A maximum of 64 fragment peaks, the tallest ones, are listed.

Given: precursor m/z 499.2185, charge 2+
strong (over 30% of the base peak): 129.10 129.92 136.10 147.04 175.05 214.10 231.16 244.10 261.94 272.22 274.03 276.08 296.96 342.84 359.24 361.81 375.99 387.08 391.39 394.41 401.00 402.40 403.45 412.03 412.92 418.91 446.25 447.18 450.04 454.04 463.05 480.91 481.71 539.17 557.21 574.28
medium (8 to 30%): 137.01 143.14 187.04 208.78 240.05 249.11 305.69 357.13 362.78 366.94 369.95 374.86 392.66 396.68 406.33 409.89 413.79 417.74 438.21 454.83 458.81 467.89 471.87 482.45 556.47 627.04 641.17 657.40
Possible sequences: unknown

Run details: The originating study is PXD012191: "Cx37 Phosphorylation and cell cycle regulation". Material from Mus musculus was analysed. Sample conditions: strain: iRin37-WT (rat insulinoma cell line); material: cells, immunoprecipitated Cx37 gel band; genotype: doxycycline-inducible wild type Cx37; time: 24 h doxycycline induction; extract: Cx37 immunoprecipitation, in-gel trypsin digest. These spectra were measured on Orbitrap Fusion Lumos. The fragment scans are low resolution (about ±0.5 m/z).